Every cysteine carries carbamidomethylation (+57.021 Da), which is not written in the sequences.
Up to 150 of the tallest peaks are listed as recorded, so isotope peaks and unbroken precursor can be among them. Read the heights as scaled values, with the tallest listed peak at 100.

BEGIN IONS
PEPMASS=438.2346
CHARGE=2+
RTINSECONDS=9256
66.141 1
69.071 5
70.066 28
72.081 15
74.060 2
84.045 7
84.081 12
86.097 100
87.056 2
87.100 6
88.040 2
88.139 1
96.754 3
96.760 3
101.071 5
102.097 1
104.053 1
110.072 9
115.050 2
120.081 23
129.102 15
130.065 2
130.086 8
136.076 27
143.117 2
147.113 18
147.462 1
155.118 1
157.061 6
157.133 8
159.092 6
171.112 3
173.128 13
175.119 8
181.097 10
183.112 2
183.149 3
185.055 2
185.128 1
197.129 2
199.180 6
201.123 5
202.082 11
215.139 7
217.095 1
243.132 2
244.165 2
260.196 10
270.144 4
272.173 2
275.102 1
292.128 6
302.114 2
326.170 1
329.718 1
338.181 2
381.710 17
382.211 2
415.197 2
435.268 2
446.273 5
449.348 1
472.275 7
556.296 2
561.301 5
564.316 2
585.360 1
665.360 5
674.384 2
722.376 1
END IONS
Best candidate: SNIDWLK 98%
Modified residues: none
Calculated mass: 874.4549 Da
Backbone bonds with an ion: 5 of 6
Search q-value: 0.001
Protein match: Aminopeptidase (TRIADDRAFT_36517, B3S7T8)
Precursor neutral mass: 874.455 Da
Ions assigned: immonium K-17 (84.081) | immonium L/I (86.097) | immonium N (87.056) | immonium L/I iso1 (87.100) | immonium D (88.040) | y(1)-18 (129.102) | y(1)-17 (130.086) | y(1) (147.113) | immonium W (159.092) | b(2)-17 (185.055) | b(2) (202.082) | y(2) (260.196) | int(IDW) (415.197) | y(3) (446.273) | y(4) (561.301) | y(5) (674.384)

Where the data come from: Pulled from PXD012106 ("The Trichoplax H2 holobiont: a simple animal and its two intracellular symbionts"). The origin of the sample is Trichoplax sp. H2. Conditions of this sample: material: whole animals. enzyme=trypsin. Mass spectrometer: Q Exactive. Fragmentation method: HCD.